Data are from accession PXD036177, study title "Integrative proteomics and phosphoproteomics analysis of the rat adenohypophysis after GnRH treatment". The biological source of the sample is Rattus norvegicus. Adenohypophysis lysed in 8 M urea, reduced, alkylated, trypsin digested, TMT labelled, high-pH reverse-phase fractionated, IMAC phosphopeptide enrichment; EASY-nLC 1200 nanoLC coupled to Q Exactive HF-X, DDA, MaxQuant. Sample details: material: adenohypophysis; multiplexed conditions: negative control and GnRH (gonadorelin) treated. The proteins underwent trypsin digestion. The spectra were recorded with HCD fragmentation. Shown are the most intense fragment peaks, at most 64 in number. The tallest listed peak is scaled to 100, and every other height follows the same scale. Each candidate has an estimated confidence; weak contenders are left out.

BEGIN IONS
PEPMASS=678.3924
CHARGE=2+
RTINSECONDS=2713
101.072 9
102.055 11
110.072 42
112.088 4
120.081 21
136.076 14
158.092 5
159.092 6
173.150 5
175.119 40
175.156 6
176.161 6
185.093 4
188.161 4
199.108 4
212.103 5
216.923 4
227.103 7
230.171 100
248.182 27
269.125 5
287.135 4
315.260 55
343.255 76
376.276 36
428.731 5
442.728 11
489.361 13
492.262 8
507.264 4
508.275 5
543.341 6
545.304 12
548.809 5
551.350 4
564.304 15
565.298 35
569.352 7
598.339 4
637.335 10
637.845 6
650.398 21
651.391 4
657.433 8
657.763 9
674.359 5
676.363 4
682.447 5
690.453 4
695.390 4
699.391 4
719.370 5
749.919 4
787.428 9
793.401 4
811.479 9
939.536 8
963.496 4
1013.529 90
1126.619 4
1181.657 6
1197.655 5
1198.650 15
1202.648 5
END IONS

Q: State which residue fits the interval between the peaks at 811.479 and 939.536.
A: A difference of 128.057 is observed; it matches glutamine (Q), residue mass 128.059.

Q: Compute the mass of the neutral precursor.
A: 1354.770 Da, calculated as (m/z − 1.00728) × 2.

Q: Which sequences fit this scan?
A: [TMT6plex]-IPELEQLER
Confidence: secure

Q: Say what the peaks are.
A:
mz,ion
101.07,Imm-Q
102.06,Imm-E
112.09,Imm-R-NH3
158.09,y1-NH3
175.12,y1
230.17,intact tag
287.14,y2-NH3
315.26,a1
343.26,b1
507.26,y8 2+
545.30,y4
569.35,b3
787.43,y6
811.48,b5
939.54,b6
1013.53,y8
1181.66,b8

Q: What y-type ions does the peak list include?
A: y1, y4, y6 and y8.

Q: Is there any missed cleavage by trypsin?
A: No missed sites.

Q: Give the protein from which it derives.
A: UTP6 small subunit processome component (Utp6, F1M805), residues 13 to 21.